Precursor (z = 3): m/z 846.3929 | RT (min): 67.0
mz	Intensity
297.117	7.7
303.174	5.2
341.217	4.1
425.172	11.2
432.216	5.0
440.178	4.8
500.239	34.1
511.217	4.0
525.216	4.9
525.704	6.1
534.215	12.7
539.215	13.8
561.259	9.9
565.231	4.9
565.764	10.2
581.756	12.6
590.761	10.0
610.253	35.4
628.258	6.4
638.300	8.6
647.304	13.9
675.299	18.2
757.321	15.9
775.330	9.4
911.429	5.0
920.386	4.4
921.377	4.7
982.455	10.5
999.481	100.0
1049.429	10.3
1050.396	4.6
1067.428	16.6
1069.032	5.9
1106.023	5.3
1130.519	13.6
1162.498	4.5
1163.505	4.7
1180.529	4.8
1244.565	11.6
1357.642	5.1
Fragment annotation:
303.174,y(2)+ +QR
432.216,y(3)+ +E
561.259,y(4)+ +E
675.299,y(5)+ +N
999.481,y(8)+ +PNL
500.239,y(8)++
1130.519,y(9)+ +M
565.764,y(9)++
1244.565,y(10)+ +N
1357.642,y(11)+ +L
628.258,b(5)+
775.330,b(6)+ +F
1067.428,b(8)+ +YE
1180.529,b(9)+ +I
982.455,y(8)-NH3+
297.117,b(2)-H2O+
425.172,b(3)-H2O+
539.215,b(4)-H2O+
610.253,b(5)-H2O+
757.321,b(6)-H2O+
920.386,b(7)-H2O+
921.377,b(7)-NH3+
1049.429,b(8)-H2O+
1050.396,b(8)-NH3+
1162.498,b(9)-H2O+
1163.505,b(9)-NH3+
341.217,ILN internal
440.178,FYE internal
511.217,AFYE internal
Likeliest peptide: E(+57.02)QQNAFYEILNMPNLNEEQR, tentative, 40% or (+57.02)-EQQNAFYEILNMPNLNEEQR, doubtful, 10%
The fragments leave the site open.
Precursor neutral mass: 2536.157 Da

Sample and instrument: The sample was taken from Homo sapiens. The study asks which C-terminal tail residues of glucagon-family class B1 GPCRs (GCGR, GIPR, GLP-1R) become phosphorylated after agonist stimulation. In this bottom-up dataset, HEK293-derived cells transiently expressing FLAG-tagged GCGR or GIPR were stimulated for 10 min with 1 µM native peptide agonist or DMSO vehicle. In a further GCGR experiment, cells were treated with a biotinylated agonist or antagonist and the receptor was enriched on streptavidin. Receptors were immunoprecipitated or enriched and digested with trypsin for phosphopeptide quantification. Sample conditions: strain: FreeStyle 293-F; material: cells; treatment: vehicle (DMSO); time: 10 min. The proteins had been digested by trypsin.